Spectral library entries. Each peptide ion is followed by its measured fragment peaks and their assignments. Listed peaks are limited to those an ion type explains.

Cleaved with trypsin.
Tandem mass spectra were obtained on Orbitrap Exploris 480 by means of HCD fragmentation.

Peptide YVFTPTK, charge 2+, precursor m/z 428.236
120.0806 ... 26 (imm F)
129.1021 ... 12 (y1-H2O)
130.0862 ... 4 (y1-NH3)
136.0754 ... 100 (imm Y)
147.1125 ... 13 (y1)
171.1127 ... 6 (internal-TP-CO)
199.1087 ... 5 (internal-TP)
221.1275 ... 2 (internal-FT-CO)
235.1435 ... 68 (a2)
248.1586 ... 4 (y2)
249.1226 ... 2 (internal-FT)
263.1383 ... 12 (b2)
327.2020 ... 5 (y3-H2O)
345.2126 ... 52 (y3)
446.2604 ... 10 (y4)
575.3172 ... 12 (y5-H2O)
593.3284 ... 37 (y5)
692.3958 ... 14 (y6)
Confidence: 99%

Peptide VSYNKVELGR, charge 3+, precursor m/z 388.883
102.0552 ... 9 (imm E)
129.1135 ... 7 (imm R)
136.0753 ... 52 (imm Y)
159.1125 ... 38 (a2)
175.1185 ... 27 (y1)
187.1068 ... 18 (b2)
232.1403 ... 11 (y2)
345.2267 ... 23 (y3)
351.2192 ... 15 (y6²⁺)
399.7262 ... 16 (y7-NH3²⁺)
408.2384 ... 46 (y7²⁺)
474.2666 ... 72 (y4)
481.2618 ... 23 (y8-NH3²⁺)
489.7721 ... 30 (y8²⁺)
524.2830 ... 9 (y9-H2O²⁺)
524.7726 ... 22 (y9-NH3²⁺)
533.2874 ... 100 (y9²⁺)
573.3347 ... 84 (y5)
592.3141 ... 7 (b5)
701.4337 ... 44 (y6)
798.4454 ... 7 (y7-NH3)
815.4715 ... 36 (y7)
Confidence: 99%